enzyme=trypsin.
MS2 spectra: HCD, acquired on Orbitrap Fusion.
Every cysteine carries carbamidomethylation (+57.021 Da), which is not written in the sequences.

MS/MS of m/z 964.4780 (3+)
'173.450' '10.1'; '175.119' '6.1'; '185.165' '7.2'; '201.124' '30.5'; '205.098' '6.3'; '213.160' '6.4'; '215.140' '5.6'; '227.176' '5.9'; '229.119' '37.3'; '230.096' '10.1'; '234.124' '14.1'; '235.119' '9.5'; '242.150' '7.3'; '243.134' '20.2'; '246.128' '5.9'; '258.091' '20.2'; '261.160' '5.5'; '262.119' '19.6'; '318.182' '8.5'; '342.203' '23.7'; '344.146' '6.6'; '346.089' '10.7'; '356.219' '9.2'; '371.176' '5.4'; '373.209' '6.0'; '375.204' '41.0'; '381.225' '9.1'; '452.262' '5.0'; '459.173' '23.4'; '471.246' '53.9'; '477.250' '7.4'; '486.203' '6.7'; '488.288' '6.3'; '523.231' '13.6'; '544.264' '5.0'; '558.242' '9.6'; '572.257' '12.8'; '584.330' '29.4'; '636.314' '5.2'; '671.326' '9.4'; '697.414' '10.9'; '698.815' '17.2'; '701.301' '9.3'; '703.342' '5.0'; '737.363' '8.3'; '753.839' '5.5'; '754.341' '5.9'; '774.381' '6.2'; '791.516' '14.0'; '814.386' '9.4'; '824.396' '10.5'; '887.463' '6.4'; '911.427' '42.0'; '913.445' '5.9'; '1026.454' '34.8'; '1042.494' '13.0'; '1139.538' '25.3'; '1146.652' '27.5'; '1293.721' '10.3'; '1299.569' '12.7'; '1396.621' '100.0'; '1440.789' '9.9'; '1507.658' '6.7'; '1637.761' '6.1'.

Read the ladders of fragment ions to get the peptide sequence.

For the precursor at m/z 964.4780 in charge state 3+, the neutral mass is 2890.412 Da.

y series from the C-terminal end, starting value H2O + H+ (19.018):
y1 175.119: +156.101 = R
y? 523.231: +348.112 = unidentified residues
y? 636.314: +113.083 = L/I
y? 737.363: +101.049 = T
y? 824.396: +87.033 = S
y? 911.427: +87.031 = S
y? 1026.454: +115.027 = D
y? 1139.538: +113.084 = L/I
y? 1299.569: +160.031 = C(+57.02)
y? 1396.621: +97.052 = P
y? 1637.761: +241.140 = a mass that would fit L/I + Q
End of the y ladder to MH+: 1253.66 = unidentified residues

For the b series, read from the N-terminus and start from a proton (1.007):
b2 229.119: +228.112 = a mass that would fit D + L/I, or E + V, or M + P
b3 342.203: +113.084 = L/I
b4 471.246: +129.043 = E
b5 584.330: +113.084 = L/I
b6 697.414: +113.084 = L/I
b? 1042.494: +345.080 = unidentified residues

Given the precursor mass, the b ion at 1042.494 and the y ion at 1637.761 break bonds that are 212.17 apart: a mass that would fit L/I + V

Combined: (228.112 Da)LELL(345.080 Da)(212.17 Da)(241.140 Da)PCLDSSTL(348.112 Da)R. These steps give only the mass of each gap. I and L are not distinguished.

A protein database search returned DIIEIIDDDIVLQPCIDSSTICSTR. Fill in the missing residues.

DI accounts for the 228.112 gap (calc. 228.111).
DDD accounts for the 345.080 gap (calc. 345.081).
IV accounts for the 212.17 gap (calc. 212.152).
LQ accounts for the 241.140 gap (calc. 241.143).
C[Carbamidomethyl]ST accounts for the 348.112 gap (calc. 348.110).
Calculated mass 2890.394 Da; observed 2890.412 Da.

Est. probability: 90%
Assignments: y1 (175.119), internal IV-CO (185.165), a2 (201.124), internal IV (213.160), internal TI (215.140), internal II (227.176), b2 (229.119), internal PC-CO (230.096), internal LQ (242.150), internal IE (243.134), internal PC (258.091), y4^2+ (262.119), b3 (342.203), internal IDD (344.146), internal DDD (346.089), internal IIE (356.219), internal PCI (371.176), internal IDDD (459.173), b4 (471.246), internal PCID (486.203), y4 (523.231), b5 (584.330), y5 (636.314), b6 (697.414), y12^2+ (698.815), y6 (737.363), y13-H2O^2+ (753.839), y13-H2O^2+ iso1 (754.341), y7 (824.396), y8 (911.427), y9 (1026.454), b9 (1042.494), y10 (1139.538), y11 (1299.569), y12 (1396.621), y13-NH3 (1507.658), y14 (1637.761)
Likely interfering peptide: NFLLFFPEEPHLALLK/2 at m/z 964.54, with b3 (375.204), b4 (488.288), y7 (791.516), y10 (1146.652), y11 (1293.721), y12 (1440.789)